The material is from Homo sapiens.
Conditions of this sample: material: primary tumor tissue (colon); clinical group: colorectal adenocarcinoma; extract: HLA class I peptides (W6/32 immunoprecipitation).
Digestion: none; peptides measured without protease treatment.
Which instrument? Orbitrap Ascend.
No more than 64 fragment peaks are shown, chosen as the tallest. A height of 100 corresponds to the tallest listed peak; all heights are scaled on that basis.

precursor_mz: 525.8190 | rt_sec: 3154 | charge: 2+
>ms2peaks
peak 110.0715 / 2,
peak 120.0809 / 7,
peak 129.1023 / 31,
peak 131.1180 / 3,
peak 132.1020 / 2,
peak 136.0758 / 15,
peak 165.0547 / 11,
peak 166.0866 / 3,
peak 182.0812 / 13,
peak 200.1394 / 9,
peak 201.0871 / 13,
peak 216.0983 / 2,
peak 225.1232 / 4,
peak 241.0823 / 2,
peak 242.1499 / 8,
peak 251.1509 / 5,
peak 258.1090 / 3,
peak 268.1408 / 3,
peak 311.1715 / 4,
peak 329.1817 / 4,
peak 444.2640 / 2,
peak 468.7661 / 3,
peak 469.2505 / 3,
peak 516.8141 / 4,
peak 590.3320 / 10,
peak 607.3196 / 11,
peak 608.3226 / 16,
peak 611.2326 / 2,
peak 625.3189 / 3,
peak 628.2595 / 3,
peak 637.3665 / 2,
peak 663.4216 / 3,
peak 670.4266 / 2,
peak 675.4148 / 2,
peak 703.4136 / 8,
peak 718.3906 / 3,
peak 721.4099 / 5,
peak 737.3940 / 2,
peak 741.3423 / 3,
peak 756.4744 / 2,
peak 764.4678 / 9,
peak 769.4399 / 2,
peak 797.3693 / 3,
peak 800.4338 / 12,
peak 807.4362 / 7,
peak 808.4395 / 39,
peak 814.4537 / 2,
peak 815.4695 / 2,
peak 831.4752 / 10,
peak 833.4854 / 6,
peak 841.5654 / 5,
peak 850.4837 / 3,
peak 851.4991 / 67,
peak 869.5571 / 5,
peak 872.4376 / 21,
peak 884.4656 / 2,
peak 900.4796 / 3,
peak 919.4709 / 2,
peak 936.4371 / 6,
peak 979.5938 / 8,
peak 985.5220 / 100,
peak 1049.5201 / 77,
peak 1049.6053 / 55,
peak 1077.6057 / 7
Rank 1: AKSTLRVLY (99%)
Molecular formula: C48H83N13O13 | Cleavages seen: 6 of 8 | Protein's organism: Homo sapiens | Observed mass: 1049.623 Da | Residues whose order the peaks leave open: L5-V7
Fragment assignments: 182.0812 (y1); 663.4216 (y5); 764.4678 (y6); 851.4991 (y7); 979.5938 (y8); 200.1394 (b2); 756.4744 (b7); 869.5571 (b8); 833.4854 (y7-H2O); 242.1499 (b5-H2O++); 841.5654 (a8); 516.8141 (precursor-H2O++); 136.0758 (imm. Y)